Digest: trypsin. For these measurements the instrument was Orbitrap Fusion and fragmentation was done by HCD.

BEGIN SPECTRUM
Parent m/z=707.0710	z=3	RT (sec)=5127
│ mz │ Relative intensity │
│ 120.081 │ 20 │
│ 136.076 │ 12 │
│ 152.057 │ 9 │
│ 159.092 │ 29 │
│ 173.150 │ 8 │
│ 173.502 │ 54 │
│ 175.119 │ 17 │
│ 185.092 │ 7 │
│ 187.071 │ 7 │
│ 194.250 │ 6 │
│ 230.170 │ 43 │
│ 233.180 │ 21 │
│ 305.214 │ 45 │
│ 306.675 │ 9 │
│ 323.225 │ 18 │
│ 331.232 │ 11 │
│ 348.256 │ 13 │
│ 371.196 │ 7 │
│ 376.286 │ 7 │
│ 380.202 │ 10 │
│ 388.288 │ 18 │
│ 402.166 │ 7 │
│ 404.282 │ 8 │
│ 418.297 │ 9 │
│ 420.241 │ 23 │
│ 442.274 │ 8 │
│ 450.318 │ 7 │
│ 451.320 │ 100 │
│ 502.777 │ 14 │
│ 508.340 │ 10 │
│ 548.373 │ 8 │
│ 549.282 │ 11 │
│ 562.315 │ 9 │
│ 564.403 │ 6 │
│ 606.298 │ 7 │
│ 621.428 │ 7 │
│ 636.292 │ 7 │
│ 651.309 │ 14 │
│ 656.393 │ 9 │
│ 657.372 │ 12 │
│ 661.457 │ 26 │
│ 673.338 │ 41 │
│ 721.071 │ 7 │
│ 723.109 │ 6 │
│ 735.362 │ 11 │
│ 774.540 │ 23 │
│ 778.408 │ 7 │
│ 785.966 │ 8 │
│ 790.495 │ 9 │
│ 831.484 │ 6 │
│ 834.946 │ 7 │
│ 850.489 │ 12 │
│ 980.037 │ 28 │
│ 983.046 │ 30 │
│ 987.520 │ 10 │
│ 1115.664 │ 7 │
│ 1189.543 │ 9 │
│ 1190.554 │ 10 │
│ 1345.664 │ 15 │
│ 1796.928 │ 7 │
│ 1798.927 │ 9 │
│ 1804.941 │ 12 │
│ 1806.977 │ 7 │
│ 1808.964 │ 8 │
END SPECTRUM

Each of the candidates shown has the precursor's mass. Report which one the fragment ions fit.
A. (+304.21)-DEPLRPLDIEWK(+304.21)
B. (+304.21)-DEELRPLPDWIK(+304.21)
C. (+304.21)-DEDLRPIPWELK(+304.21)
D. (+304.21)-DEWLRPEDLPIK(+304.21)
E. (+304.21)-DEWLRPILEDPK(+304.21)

It is D, (+304.21)-DEWLRPEDLPIK(+304.21).

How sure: 99%
Assigned peaks:
y(1)	451.320
y(2)	564.403
y(3)	661.457
y(3)++	331.232
y(4)	774.540
y(7)	1115.664
y(10)++	785.966
y(11)++	850.489
b(1)	420.241
b(2)	549.282
b(3)	735.362
b(5)++	502.777
b(8)	1345.664
b(8)++	673.338
b(10)++	778.408
b(11)++	834.946
b(5)-NH3	987.520
W immonium	159.092
cleaved tag	305.214